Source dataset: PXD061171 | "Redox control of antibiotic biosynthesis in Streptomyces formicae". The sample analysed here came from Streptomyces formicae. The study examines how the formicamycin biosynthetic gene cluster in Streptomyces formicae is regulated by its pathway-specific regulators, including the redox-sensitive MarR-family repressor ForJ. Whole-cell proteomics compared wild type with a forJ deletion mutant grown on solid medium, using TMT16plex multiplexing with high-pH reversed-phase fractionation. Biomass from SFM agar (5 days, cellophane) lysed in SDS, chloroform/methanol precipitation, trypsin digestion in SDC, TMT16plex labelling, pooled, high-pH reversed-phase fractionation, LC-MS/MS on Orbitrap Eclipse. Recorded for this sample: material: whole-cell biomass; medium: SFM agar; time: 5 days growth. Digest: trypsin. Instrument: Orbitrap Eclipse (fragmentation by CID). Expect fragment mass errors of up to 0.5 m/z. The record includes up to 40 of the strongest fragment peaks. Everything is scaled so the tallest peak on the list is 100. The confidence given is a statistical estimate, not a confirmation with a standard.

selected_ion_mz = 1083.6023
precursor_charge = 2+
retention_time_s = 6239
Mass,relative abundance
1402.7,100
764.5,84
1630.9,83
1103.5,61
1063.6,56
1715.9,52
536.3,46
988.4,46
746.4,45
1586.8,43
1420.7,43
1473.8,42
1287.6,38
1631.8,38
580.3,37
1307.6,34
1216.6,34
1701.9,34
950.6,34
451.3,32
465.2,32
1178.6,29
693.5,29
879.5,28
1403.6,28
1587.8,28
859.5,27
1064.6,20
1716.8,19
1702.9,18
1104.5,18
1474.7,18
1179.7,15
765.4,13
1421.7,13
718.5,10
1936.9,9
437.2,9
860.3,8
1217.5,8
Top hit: [TMTpro]-C[Carbamidomethyl]APILEDLADAIEK[TMTpro] (99%)
Mods: a TMTpro tag on the N-terminus, carbamidomethylation on C1 and a TMTpro tag on K14
Monoisotopic mass: 2165.1899 Da
Error: +0.1 ppm
Matched intensity: 99%
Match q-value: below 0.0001
Source protein: Desferrioxamine E transporter (KY5_2920, A0A291Q8Q3)
Location: 335-348
Organism: Streptomyces formicae
Precursor neutral mass: 2165.190 Da
Explained peaks: y1 451.3 | y2 580.3 | y3 693.5 | y4 764.5 | y5 879.5 | y6 950.6 | y7 1063.6 | y8 1178.6 | y9 1307.6 | y10 1420.7 | y12 1630.9 | y13 1701.9 | b1 465.2 | b2 536.3 | b4 746.4 | b5 859.5 | b6 988.4 | b7 1103.5 | b8 1216.6 | b9 1287.6 | b10 1402.7 | b11 1473.8 | b12 1586.8 | b13 1715.9 | a1 437.2 | a4 718.5 | y4 13C 765.4 | y7 13C 1064.6 | b7 13C 1104.5 | y8 13C 1179.7 | b8 13C 1217.5 | b10 13C 1403.6 | y10 13C 1421.7 | b11 13C 1474.7 | b12 13C 1587.8 | y12 13C 1631.8 | y13 13C 1702.9 | b13 13C 1716.8